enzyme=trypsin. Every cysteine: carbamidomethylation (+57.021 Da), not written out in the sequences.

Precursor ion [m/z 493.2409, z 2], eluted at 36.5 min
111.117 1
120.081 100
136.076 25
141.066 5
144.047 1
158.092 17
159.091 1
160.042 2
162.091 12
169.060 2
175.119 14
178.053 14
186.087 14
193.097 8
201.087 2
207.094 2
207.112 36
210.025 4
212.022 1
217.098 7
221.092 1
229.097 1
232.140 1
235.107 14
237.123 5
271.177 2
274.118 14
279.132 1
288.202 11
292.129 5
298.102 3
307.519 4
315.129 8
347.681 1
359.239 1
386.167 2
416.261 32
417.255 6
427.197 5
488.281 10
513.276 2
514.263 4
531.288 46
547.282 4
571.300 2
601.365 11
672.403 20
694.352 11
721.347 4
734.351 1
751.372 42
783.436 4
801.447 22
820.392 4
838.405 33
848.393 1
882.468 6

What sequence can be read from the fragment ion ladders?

The uncharged mass of the precursor at m/z 493.2409 (2+) is 984.467 Da.

y series from the C-terminal end, starting value H2O + H+ (19.018):
y1 175.119: +156.101 = R
y2 288.202: +113.083 = L/I
y3 359.239: +71.037 = A
y4 416.261: +57.022 = G
y5 531.288: +115.027 = D
y6 694.352: +163.064 = Y
y7 751.372: +57.020 = G
y8 838.405: +87.033 = S
From the final y ion to the full peptide (MH+): 147.07 = F

Take a proton (1.007) as the start and read the b series from the N-terminus:
b2 235.107: +234.100 = perhaps A + Y, or F + S, or H + P (order unknown)
b3 292.129: +57.022 = G

matched_peptide = FSGYDGAIR; calculated_mass = 984.466 Da. The masses do not tell L from I, so that choice is not read from the ladders.

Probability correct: 99%
Marked peaks:
- imm. F, 120.081
- imm. Y, 136.076
- y1-NH3, 158.092
- y1, 175.119
- GY-CO internal, 193.097
- a2, 207.112
- b2-H2O, 217.098
- GY internal, 221.092
- b2, 235.107
- y2-NH3, 271.177
- b3-H2O, 274.118
- y2, 288.202
- b3, 292.129
- y6^2, 347.681
- y3, 359.239
- y4, 416.261
- y5-H2O, 513.276
- y5-NH3, 514.263
- y5, 531.288
- y6, 694.352
- y7-NH3, 734.351
- y7, 751.372
- y8-H2O, 820.392
- y8, 838.405